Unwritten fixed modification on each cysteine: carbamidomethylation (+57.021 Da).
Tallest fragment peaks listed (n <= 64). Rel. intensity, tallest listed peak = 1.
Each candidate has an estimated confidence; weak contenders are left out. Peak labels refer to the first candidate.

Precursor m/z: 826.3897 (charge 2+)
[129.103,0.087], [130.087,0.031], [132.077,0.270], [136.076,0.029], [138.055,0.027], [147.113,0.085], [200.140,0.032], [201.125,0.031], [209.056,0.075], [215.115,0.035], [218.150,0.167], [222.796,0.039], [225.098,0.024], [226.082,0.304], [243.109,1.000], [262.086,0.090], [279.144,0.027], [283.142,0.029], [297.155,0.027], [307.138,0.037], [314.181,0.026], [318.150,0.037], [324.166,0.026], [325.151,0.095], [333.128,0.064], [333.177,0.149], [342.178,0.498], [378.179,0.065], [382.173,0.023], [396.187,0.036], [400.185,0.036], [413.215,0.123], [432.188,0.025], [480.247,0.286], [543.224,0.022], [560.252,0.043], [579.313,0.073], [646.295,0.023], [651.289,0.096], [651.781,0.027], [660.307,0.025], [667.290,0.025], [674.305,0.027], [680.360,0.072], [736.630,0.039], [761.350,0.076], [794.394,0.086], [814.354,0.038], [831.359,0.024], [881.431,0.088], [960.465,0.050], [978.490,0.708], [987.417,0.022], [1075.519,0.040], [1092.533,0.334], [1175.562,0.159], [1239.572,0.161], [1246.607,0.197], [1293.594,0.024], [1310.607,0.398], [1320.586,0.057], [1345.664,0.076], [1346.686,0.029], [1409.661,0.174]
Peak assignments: y_1 (147.113), y_2 (218.150), y_3 (333.177), y_4 (480.247), y_5 (579.313), y_6 (680.360), y_8 (881.431), y_9 (978.490), y_10 (1092.533), y_11 (1239.572), y_12 (1310.607), y_13 (1409.661), b_2 (243.109), b_3 (342.178), b_4 (413.215), b_5 (560.252), y_1-H2O (129.103), y_1-NH3 (130.087), y_2-H2O (200.140), y_2-NH3 (201.125), y_10-NH3 (1075.519), y_11-CH4SO (1175.562), y_12-CH4SO (1246.607), y_12-NH3 (1293.594), b_2-H2O (225.098), b_2-NH3 (226.082), b_3-H2O (324.166), b_3-NH3 (325.151), b_4-NH3 (396.187), b_5-NH3 (543.224), a_2 (215.115), a_3 (314.181), p-CH4SO^2 (794.394), int M[+15.9949]N (262.086), int VAM[+15.9949] (318.150), int PSNT (400.185), int VAM[+15.9949]N (432.188)
Match: NQVAM[+15.9949]NPSNTVFDAK (confidence 0.99)
Molecular formula: C69H110N20O25S
Theoretical neutral mass: 1650.7672 Da
Precursor error: -1.4 ppm
Protein: Heat shock protein 70 (SMACR_08900, A0A8S8ZGZ7)
Residues: 55-69
Species: Sordaria macrospora
Stretches of unproven order: N1-Q2, S8-N9

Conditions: The sample material stems from Sordaria macrospora. Recorded for this sample: material: mycelium; medium: biomalt maize medium (BMM), liquid; time: 3 days growth; extract: anti-TagRFP-T pulldown, in-gel tryptic digest. Digestion of the proteins employed trypsin. Measurements were performed with Q Exactive HF as the instrument. Fragment m/z values are singly charged equivalents where a charge could be assigned, and as recorded otherwise.